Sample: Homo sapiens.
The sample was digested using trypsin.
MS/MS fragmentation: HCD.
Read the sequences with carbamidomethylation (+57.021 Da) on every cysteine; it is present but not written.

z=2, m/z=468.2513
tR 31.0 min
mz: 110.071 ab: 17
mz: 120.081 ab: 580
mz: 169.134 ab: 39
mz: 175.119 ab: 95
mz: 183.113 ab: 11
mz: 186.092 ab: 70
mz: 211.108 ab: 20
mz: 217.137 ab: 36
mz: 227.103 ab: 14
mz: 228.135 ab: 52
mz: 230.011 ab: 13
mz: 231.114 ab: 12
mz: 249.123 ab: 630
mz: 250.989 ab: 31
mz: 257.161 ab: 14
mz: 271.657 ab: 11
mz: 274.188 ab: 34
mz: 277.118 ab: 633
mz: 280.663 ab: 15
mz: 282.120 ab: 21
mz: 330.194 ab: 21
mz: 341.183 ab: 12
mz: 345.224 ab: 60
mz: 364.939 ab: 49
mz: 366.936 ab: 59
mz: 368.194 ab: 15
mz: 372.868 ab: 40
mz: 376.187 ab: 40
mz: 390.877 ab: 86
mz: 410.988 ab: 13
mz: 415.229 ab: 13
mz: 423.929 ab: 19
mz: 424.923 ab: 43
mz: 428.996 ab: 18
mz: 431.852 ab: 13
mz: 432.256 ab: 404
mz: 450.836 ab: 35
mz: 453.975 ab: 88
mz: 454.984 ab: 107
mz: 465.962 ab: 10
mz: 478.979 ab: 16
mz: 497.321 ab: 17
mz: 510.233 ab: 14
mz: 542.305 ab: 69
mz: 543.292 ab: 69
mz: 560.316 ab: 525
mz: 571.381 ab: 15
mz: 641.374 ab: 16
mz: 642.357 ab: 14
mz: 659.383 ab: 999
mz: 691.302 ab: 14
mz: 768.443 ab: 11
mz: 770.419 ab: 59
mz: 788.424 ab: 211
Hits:
#1 FEVQSAVR [near certain, 99%]
PTMs: none | Chemical formula: C41H66N12O13 | Calculated mass: 934.4872 Da | Source protein: Ankyrin repeat and BTB/POZ domain-containing protein 2 (ABTB2, Q8N961) | Taxon: Homo sapiens | Precursor neutral mass: 934.488 Da
Peaks accounted for:
120.081 F immonium
175.119 y1
228.135 VQ internal
249.123 a2
257.161 y2-NH3
271.657 y5-H2O++
274.188 y2
277.118 b2
280.663 y5++
330.194 y6++
345.224 y3
376.187 b3
415.229 y4-NH3
432.256 y4
542.305 y5-H2O
543.292 y5-NH3
560.316 y5
641.374 y6-H2O
642.357 y6-NH3
659.383 y6
770.419 y7-H2O
788.424 y7